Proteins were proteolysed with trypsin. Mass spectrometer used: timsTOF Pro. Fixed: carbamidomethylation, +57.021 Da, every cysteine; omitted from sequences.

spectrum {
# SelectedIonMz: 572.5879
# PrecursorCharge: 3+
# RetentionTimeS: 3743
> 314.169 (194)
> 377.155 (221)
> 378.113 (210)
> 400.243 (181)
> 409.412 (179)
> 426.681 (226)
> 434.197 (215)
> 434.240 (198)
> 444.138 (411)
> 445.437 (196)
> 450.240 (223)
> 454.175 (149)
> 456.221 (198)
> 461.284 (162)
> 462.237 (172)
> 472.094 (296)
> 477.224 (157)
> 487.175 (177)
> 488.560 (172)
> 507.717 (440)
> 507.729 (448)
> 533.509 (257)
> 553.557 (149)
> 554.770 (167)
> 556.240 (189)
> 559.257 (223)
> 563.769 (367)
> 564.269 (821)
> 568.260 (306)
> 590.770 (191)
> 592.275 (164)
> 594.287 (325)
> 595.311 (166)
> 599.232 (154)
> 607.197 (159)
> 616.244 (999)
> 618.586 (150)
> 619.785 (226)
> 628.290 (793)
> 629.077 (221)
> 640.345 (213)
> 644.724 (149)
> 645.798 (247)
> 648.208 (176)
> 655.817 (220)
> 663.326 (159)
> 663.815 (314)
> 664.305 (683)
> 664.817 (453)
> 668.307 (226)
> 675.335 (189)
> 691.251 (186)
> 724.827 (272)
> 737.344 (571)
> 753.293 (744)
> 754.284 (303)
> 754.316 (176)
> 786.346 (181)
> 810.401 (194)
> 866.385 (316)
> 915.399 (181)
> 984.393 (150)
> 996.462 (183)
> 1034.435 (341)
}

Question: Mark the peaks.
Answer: 456.22 = y4, 616.24 = y5 +C, 753.29 = y6 +H, 377.16 = y6++, 866.39 = y7 +L, 563.77 = y9++ +LF, 628.29 = y10++ +E, 663.82 = y11++ +A, 737.34 = y12++ +F, 554.77 = y9-H2O++, 619.79 = y10-NH3++, 314.17 = AEL internal

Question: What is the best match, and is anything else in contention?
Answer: (pyro)-QMFAELFLHCDHGK
Certainty: 99%

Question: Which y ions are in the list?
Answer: y4, y5, y6, y7, y9, y10, y11 and y12.

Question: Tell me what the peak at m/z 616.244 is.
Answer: The signal at m/z 616.244 corresponds to y5, namely the last 5 residues (CDHGK), charge 1+.

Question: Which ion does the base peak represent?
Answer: At m/z 616.244: y5, corresponding to the last 5 residues (CDHGK), charge 1+.

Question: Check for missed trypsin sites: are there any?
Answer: No site was missed.